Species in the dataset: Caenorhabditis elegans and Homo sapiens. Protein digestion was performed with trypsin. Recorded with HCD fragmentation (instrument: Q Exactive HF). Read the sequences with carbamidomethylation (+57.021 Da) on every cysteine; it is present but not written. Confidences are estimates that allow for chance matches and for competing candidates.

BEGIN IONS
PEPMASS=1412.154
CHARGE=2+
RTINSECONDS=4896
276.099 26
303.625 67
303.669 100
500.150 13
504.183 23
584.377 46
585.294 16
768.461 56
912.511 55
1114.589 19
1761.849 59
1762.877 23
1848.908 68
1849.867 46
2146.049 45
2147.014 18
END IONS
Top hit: M[+15.9949]QNNSSPSISPNTSFTSDGSPSPLGGIK (90%)
PTMs: oxidation on M1 | Molecular formula: C117H187N33O46S | Protein: 5'-3' exoribonuclease 2 (XRN2, Q9H0D6) | Order taken from the database: M1-Q2, P7-I9, P11-T16, S17-D18, G19-S20, P21-S22, P23-K28
Annotation:
  276.099 b2
  504.183 b4
  584.377 y6
  768.461 y8
  912.511 y10
  1114.589 y12
  1761.849 y18
  1848.908 y19
  2146.049 y22